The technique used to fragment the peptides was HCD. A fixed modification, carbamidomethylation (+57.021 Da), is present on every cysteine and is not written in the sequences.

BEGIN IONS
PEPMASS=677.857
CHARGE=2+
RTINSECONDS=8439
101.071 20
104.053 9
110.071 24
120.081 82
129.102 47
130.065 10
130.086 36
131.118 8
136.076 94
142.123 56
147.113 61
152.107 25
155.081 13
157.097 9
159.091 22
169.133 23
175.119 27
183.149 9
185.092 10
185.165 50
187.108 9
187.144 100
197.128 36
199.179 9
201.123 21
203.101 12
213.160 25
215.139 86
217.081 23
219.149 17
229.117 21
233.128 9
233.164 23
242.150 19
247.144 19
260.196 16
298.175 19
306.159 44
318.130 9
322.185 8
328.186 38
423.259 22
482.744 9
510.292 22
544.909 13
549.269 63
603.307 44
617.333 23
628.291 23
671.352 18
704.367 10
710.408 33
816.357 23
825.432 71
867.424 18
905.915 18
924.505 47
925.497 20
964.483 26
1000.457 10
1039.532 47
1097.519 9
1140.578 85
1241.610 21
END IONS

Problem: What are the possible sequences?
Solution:
1. LTTDVDSLSYLK 99%

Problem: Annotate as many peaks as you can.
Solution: y1 (147.113), y2 (260.196), y3 (423.259), y4 (510.292), y6 (710.408), y7 (825.432), y8 (924.505), y9 (1039.532), y10 (1140.578), y11 (1241.610), b2 (215.139), y1-H2O (129.102), y1-NH3 (130.086), b2-H2O (197.128), b3-H2O (298.175), a2 (187.144), int(TT-H2O) (185.092), int(SL) (201.123), int(TT) (203.101), int(TD) (217.081), int(TTD) (318.130), Y immonium (136.076)

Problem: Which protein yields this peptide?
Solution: Transport and Golgi organization protein 2 homolog (TANGO2, Q6ICL3), residues 96 to 107.

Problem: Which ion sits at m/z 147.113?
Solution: m/z 147.113 is assigned as y1, that is, the last residue (K), charge 1+.

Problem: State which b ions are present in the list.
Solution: b2.